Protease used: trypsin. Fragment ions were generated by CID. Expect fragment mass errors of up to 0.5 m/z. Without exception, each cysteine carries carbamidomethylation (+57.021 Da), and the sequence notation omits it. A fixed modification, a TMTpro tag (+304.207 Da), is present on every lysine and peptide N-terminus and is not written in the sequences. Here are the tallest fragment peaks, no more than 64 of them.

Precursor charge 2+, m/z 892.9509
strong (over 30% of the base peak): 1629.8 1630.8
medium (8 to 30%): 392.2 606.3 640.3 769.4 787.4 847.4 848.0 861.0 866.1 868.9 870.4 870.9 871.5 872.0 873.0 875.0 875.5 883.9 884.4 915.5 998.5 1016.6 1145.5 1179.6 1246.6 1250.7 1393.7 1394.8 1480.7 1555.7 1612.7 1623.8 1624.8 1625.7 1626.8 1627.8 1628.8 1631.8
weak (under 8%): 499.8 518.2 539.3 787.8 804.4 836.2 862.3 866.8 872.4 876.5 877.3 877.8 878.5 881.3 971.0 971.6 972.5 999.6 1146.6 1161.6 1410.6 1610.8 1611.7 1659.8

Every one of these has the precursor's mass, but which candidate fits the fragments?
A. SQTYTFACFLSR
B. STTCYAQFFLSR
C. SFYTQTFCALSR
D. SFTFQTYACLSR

It's D: SFTFQTYACLSR. Matches (b and y ions) = 4 for A, 5 for B, 8 for C and 18 for D.

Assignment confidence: 99%
Explained peaks:
606.3  y5
769.4  y6
870.4  y7
998.5  y8
499.8  y8^2
1145.5  y9
1246.6  y10
1393.7  y11
392.2  b1
539.3  b2
640.3  b3
787.4  b4
915.5  b5
1016.6  b6
1179.6  b7
1250.7  b8
1410.6  b9
1610.8  b11
518.2  y4-17
1161.6  b7-18
883.9  p-18^2
1146.6  y9 13C
1394.8  y11 13C
1611.7  b11 13C